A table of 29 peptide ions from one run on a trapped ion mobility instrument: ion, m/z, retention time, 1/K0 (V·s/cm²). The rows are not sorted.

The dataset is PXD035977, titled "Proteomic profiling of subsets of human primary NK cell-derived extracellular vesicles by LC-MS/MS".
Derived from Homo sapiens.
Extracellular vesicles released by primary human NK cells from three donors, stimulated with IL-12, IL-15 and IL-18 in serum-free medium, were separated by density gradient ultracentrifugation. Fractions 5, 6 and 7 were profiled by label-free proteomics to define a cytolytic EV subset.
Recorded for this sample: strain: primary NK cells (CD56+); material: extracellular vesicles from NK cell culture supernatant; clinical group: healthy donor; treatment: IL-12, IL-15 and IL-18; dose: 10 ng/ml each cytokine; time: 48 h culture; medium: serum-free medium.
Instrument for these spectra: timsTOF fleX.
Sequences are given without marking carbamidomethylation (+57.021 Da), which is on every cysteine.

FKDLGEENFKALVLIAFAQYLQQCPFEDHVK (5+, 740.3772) RT 57.6 min; 1/K0 = 0.975
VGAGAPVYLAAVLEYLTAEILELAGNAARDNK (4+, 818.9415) RT 65.7 min; 1/K0 = 1.075
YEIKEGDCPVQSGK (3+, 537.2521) RT 10.9 min; 1/K0 = 0.862
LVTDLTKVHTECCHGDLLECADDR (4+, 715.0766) RT 23.8 min; 1/K0 = 0.938
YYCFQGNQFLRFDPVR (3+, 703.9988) RT 34.1 min; 1/K0 = 0.892
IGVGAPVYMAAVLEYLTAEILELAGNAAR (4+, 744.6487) RT 66.0 min; 1/K0 = 1.029
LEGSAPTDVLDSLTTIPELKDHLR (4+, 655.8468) RT 46.1 min; 1/K0 = 0.901
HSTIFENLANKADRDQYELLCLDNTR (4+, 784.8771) RT 34.8 min; 1/K0 = 1.027
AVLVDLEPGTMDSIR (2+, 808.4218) RT 37.3 min; 1/K0 = 1.083
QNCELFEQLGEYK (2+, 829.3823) RT 32.0 min; 1/K0 = 1.075
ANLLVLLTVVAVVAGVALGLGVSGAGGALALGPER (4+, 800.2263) RT 66.4 min; 1/K0 = 1.104
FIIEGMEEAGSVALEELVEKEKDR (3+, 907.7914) RT 52.8 min; 1/K0 = 1.069
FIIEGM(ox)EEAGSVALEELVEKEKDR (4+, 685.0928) RT 38.5 min; 1/K0 = 0.950
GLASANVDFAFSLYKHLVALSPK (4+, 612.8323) RT 55.0 min; 1/K0 = 0.930
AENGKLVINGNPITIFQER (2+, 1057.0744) RT 35.6 min; 1/K0 = 1.237
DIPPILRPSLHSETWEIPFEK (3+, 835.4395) RT 45.8 min; 1/K0 = 0.965
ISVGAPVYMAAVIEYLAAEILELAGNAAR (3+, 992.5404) RT 66.1 min; 1/K0 = 1.255
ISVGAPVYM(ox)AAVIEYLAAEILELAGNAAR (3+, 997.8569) RT 63.3 min; 1/K0 = 1.231
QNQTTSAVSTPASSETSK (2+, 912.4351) RT 9.5 min; 1/K0 = 1.087
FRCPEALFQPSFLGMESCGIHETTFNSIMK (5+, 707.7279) RT 46.8 min; 1/K0 = 0.984
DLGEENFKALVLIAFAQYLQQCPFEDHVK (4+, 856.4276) RT 61.1 min; 1/K0 = 1.062
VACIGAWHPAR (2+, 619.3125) RT 10.9 min; 1/K0 = 0.959
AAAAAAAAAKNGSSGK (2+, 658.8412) RT 10.1 min; 1/K0 = 1.048
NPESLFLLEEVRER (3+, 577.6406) RT 34.1 min; 1/K0 = 0.881
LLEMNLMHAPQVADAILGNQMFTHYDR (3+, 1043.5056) RT 52.0 min; 1/K0 = 1.272
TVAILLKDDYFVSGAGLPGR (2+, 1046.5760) RT 40.7 min; 1/K0 = 1.267
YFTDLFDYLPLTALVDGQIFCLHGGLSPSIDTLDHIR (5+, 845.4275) RT 65.2 min; 1/K0 = 1.083
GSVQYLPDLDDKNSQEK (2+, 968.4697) RT 20.7 min; 1/K0 = 1.165
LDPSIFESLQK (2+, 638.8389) RT 35.6 min; 1/K0 = 0.937